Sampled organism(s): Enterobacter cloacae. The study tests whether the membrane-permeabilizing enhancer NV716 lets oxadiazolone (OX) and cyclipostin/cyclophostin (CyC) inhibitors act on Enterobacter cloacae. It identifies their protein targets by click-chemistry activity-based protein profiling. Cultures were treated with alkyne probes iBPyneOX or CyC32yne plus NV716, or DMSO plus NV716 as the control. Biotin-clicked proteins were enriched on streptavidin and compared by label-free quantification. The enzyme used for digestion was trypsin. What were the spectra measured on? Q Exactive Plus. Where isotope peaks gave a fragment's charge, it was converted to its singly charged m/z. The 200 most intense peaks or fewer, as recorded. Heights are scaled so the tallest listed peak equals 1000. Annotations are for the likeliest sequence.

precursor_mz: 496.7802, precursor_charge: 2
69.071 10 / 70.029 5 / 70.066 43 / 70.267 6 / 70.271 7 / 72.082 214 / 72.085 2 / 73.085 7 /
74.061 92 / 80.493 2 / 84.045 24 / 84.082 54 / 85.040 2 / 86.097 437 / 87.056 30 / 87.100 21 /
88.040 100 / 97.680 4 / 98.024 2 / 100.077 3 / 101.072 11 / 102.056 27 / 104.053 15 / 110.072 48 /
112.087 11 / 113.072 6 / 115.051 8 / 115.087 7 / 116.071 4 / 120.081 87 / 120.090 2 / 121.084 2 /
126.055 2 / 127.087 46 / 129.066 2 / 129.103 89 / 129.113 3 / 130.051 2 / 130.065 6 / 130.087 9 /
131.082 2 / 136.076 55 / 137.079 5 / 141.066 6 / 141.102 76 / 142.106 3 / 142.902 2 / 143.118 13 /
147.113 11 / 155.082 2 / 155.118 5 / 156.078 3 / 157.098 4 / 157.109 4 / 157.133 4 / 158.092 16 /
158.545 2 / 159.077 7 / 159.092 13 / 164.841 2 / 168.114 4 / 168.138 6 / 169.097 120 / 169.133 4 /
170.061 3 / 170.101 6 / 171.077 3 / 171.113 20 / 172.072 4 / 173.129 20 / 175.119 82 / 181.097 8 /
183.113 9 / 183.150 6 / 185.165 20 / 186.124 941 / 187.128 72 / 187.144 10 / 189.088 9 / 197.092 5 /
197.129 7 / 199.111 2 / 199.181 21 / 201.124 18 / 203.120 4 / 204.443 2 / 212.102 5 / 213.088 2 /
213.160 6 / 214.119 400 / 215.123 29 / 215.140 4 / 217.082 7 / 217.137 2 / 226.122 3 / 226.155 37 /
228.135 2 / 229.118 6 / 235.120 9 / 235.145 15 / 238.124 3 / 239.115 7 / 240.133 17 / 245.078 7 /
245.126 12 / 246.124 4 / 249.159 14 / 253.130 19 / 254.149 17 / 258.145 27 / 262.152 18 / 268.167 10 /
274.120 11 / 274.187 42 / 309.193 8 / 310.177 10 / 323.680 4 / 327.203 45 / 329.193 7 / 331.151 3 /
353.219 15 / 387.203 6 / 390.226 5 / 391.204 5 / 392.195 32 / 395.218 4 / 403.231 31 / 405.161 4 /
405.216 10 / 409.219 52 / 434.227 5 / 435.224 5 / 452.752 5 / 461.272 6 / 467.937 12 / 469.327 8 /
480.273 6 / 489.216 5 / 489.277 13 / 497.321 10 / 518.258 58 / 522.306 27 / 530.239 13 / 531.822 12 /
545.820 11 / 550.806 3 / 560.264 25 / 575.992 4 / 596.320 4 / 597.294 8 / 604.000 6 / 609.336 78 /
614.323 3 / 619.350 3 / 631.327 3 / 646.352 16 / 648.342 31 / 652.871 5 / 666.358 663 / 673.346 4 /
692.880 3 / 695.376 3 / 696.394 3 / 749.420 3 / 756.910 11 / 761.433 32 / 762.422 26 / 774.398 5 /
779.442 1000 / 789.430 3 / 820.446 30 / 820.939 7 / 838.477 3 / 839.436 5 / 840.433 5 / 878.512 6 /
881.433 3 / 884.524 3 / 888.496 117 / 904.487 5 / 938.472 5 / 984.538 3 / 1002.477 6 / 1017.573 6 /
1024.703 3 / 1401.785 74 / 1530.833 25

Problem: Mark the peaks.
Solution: 779.442 [y7], 186.124 [a2], 666.358 [y6], 86.097 [imm L/I], 214.119 [b2], 72.082 [imm V], 120.081 [imm F], 175.119 [y1], 609.336 [y5], 187.128 [a2 isotope], 409.219 [y3], 327.203 [b3], 761.433 [y7-H2O], 392.195 [y3-NH3], 648.342 [y6-H2O], 87.056 [a1], 215.123 [b2 isotope], 522.306 [y4], 258.145 [internal IGS], 762.422 [y7-NH3], 87.100 [imm L/I isotope], 171.113 [internal IG], 173.129 [internal SI-CO], 185.165 [internal VI-CO], 201.124 [internal SI], 262.152 [y2], 240.133 [internal IGS-H2O], 158.092 [y1-NH3], 143.118 [internal IG-CO], 245.126 [y2-NH3], 112.087 [imm R-NH3], 405.216 [internal GSIF], 310.177 [b3-NH3], 183.113 [internal SI-H2O], 309.193 [b3-H2O], 73.085 [imm V isotope], 213.160 [internal VI], 878.512 [y8], 435.224 [internal SIFS], 390.226 [y7++], 197.092 [b2-NH3], 157.109 [y1-H2O], 129.113 [imm R], 121.084 [imm F isotope]

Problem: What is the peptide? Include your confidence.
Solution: NVIGSIFSR - 0.99

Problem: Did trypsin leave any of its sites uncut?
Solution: None present.

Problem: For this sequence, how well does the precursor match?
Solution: That is an error of +0.8 ppm, since the calculated m/z is 496.7798.

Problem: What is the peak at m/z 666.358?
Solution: The signal at m/z 666.358 corresponds to y6, namely the last 6 residues (GSIFSR), charge 1+.

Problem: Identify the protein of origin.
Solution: Nucleoside diphosphate kinase (ndk, A0A330GMN5), residues 18 to 26.